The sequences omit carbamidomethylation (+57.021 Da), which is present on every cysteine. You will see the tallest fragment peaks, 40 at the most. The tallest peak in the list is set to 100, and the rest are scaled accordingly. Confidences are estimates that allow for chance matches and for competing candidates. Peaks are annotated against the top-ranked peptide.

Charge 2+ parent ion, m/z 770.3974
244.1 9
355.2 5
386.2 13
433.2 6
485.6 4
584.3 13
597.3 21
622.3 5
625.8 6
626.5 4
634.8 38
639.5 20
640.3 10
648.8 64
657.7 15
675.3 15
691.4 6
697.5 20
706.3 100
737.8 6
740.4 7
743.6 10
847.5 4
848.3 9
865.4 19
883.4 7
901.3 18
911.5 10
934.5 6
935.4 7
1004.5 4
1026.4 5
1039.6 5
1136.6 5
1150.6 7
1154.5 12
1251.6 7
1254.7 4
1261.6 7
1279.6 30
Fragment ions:
- 244.1: y2
- 675.3: y6
- 901.3: y8
- 1154.5: y10
- 691.4: y12 2+
- 386.2: b4
- 639.5: b6
- 865.4: b8
- 433.2: b8 2+
- 584.3: b11 2+
- 648.8: b12 2+
- 697.5: b13 2+
- 355.2: y3-H2O
- 883.4: y8-H2O
- 1136.6: y10-H2O
- 622.3: b6-NH3
- 847.5: b8-H2O
- 848.3: b8-NH3
- 934.5: b9-H2O
- 935.4: b9-NH3
- 1150.6: b11-NH3
- 1279.6: b12-NH3
- 640.3: b6 13C
Best match: ASARPRPESSQEPK [0.99]
Modifications: none | Calculated mass: 1538.7801 Da | Source protein: Protein bassoon (Bsn, O88737) | Position in protein: 891-904 | Protein's organism: Mus musculus | Measured neutral mass: 1538.780 Da | Stretches of unproven order: A1-S2, A3-R4, P5-R6, P7-E8, S9-Q11

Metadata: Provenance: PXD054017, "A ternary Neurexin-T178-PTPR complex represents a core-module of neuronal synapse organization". Species listed for the study: Mus musculus and Rattus norvegicus. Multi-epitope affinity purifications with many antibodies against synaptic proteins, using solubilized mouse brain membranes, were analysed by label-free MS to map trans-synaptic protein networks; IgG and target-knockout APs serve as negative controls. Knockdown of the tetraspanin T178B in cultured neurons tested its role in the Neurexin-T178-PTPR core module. Sample details: material: brain membrane fraction; treatment: affinity purification with anti-NRX1A; method: Orbitrap Elite, CID top10. The protease used was trypsin. Fragments were measured at unit resolution, so match them within 0.5 m/z.